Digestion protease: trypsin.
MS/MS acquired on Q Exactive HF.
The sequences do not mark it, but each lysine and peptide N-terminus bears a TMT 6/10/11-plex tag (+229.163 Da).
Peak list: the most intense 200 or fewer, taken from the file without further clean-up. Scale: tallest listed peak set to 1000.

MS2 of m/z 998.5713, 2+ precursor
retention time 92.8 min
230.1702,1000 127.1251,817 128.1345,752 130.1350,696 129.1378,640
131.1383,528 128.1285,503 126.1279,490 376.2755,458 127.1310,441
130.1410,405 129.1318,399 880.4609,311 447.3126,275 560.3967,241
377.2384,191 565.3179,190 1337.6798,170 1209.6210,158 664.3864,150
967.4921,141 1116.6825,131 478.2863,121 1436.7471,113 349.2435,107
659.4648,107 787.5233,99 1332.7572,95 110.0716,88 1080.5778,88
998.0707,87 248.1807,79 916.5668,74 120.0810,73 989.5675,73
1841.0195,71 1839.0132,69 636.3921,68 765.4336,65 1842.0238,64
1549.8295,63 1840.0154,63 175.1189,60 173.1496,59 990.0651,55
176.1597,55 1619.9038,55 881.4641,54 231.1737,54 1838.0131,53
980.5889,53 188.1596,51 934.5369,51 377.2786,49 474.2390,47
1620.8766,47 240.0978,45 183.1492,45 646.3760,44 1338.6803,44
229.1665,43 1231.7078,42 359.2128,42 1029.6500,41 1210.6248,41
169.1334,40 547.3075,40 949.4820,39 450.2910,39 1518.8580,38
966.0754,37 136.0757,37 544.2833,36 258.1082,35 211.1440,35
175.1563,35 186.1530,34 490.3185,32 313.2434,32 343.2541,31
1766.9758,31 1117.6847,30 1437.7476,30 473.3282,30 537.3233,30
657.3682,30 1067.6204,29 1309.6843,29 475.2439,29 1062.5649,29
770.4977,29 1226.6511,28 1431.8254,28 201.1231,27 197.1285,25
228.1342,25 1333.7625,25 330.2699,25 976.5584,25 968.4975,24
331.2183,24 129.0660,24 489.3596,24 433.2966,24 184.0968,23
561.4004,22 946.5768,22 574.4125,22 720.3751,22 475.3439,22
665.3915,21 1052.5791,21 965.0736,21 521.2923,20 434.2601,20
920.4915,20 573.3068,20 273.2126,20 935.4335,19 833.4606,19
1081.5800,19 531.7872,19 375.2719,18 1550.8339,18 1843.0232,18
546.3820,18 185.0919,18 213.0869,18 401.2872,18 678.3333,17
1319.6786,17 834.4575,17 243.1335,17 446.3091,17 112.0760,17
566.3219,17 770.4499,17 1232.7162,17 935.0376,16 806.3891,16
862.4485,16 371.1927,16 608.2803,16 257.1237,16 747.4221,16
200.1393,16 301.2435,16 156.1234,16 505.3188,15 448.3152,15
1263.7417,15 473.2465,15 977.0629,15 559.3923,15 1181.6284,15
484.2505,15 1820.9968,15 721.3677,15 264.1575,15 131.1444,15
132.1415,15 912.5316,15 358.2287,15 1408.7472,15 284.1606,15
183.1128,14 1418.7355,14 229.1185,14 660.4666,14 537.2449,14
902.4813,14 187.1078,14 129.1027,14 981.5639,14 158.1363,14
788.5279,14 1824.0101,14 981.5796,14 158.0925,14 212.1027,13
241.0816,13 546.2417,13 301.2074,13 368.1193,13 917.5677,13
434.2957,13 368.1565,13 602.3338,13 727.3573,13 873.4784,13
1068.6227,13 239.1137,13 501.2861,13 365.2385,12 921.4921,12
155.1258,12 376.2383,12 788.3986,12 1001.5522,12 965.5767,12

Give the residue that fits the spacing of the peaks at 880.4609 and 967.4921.
Observed 87.0312, residue mass 87.0320, matched to serine (S).

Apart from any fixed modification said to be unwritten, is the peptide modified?
None.

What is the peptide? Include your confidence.
FTSVTDSLEQVLAK - 0.99

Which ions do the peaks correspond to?
y1 376.2755, y2 447.3126, y3 560.3967, y4 659.4648, y5 787.5233, y6 916.5668, y7 1029.6500, y8 1116.6825, y9 1231.7078, y10 1332.7572, y11 1431.8254, y12 1518.8580, y13 1619.9038, b1 377.2384, b2 478.2863, b3 565.3179, b4 664.3864, b5 765.4336, b6 880.4609, b7 967.4921, b8 1080.5778, b9 1209.6210, b10 1337.6798, b11 1436.7471, b12 1549.8295, b13 1620.8766, y5-NH3 770.4977, b3-H2O 547.3075, b4-H2O 646.3760, b5-H2O 747.4221, b6-H2O 862.4485, b7-H2O 949.4820, b8-H2O 1062.5649, b10-H2O 1319.6786, b11-H2O 1418.7355, a1 349.2435, a2 450.2910, a3 537.3233, a4 636.3921, a8 1052.5791, a9 1181.6284, a10 1309.6843, a11 1408.7472, prec-H2O++ 989.5675, int. VT-H2O 183.1128, int. SV 187.1078, int. QV-CO 200.1393, int. VT 201.1231, int. QV 228.1342, int. EQ-H2O 240.0978, int. LE 243.1335, int. EQ 258.1082, int. LEQ 371.1927, F immonium 120.0810, whole tag 230.1702, reporter 126.1279, reporter 127.1251, reporter 127.1310, reporter 128.1285, reporter 128.1345, reporter 129.1318, reporter 129.1378, reporter 130.1350, reporter 130.1410, reporter 131.1383, reporter 131.1444, reporter isotope 132.1415, whole tag isotope 231.1737, y1 isotope 377.2786, y2 isotope 448.3152, y3 isotope 561.4004, b3 isotope 566.3219, y4 isotope 660.4666, b4 isotope 665.3915, y5 isotope 788.5279, b6 isotope 881.4641, y6 isotope 917.5677, b7 isotope 968.4975, prec-H2O++ isotope 990.0651, b8 isotope 1081.5800, y8 isotope 1117.6847, b9 isotope 1210.6248, y9 isotope 1232.7162, y10 isotope 1333.7625, b10 isotope 1338.6803, b11 isotope 1437.7476, b12 isotope 1550.8339